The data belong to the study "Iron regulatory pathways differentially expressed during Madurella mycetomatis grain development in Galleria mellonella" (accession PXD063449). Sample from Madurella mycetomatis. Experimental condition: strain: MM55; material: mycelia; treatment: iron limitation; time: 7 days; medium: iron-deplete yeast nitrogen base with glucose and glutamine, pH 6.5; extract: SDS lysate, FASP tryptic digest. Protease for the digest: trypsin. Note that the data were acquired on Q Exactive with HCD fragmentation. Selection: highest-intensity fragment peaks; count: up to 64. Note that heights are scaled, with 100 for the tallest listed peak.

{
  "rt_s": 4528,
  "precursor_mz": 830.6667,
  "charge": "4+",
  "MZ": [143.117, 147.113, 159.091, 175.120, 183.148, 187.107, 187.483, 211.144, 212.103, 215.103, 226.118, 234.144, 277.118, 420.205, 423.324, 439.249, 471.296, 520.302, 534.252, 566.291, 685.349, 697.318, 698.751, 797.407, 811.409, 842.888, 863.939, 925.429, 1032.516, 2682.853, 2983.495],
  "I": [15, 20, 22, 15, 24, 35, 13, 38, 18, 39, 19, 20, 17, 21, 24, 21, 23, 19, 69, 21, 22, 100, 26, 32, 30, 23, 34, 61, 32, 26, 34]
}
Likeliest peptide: VDEPIKDILDGIHNGHIEGLTQDLYGGDASK
Reliability: 90%
Next best: none found
Modifications: none | Chemical formula: C144H227N39O51 | Calculated mass: 3318.6368 Da | Precursor mass error: +0.3 ppm | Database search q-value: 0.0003 | From protein: Fatty acid synthase subunit beta (MMYC01_208574, A0A175W241) | Protein's organism: Madurella mycetomatis | Residues the ladder does not order: V1-D2, E3-D7, I8-Q22, D23-L24, D28-A29
Matched peaks:
147.113  y1 +K
234.144  y2 +S
420.205  y4 +DA
534.252  y6 +GG
697.318  y7 +Y
925.429  y9 +DL
215.103  b2 +VD
797.407  b7
187.107  a2
183.148  PI-CO internal
211.144  PI internal